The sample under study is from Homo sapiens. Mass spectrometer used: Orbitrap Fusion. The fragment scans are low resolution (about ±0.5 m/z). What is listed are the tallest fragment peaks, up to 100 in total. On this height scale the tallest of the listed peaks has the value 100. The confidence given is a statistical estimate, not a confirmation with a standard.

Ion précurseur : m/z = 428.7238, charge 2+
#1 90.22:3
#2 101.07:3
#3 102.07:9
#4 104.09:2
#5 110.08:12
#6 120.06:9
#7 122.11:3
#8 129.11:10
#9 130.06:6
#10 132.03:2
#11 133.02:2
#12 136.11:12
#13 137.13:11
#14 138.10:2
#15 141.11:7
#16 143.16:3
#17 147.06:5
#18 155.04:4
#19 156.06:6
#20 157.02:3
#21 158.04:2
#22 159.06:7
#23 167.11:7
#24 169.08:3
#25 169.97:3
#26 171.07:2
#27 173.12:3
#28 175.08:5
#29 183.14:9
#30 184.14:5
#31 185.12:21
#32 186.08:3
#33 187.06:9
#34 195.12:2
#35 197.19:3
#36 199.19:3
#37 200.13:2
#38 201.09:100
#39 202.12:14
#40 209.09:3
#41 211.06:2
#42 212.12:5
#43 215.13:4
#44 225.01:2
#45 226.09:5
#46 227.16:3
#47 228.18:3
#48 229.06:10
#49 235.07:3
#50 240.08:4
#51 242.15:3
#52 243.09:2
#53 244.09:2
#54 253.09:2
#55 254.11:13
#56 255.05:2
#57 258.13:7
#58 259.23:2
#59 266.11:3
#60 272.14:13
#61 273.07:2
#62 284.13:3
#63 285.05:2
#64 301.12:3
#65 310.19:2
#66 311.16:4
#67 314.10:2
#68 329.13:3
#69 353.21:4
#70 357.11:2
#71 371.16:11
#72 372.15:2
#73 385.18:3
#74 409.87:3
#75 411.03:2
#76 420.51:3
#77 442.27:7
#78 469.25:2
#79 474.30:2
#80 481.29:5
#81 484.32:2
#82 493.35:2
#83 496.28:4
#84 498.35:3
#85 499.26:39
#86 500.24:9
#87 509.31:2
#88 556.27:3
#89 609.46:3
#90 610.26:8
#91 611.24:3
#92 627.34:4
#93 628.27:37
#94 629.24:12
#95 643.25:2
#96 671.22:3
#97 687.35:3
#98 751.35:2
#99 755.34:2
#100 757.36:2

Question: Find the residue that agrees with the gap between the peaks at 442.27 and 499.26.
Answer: The spacing comes out at 56.99. That corresponds to glycine (G), residue mass 57.02.

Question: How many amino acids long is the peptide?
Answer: Number of residues: 8.

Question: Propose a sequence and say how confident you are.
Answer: DLEGAVSR[+10.0083] - 99%

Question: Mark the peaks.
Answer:
m/z 167.11: y1-H2O
m/z 185.12: y1
m/z 201.09: a2
m/z 211.06: b2-H2O
m/z 229.06: b2
m/z 254.11: y2-H2O
m/z 272.14: y2
m/z 353.21: y3-H2O
m/z 371.16: y3
m/z 372.15: y3+i
m/z 442.27: y4
m/z 481.29: y5-H2O
m/z 499.26: y5
m/z 500.24: y5+i
m/z 610.26: y6-H2O
m/z 628.27: y6
m/z 629.24: y6+i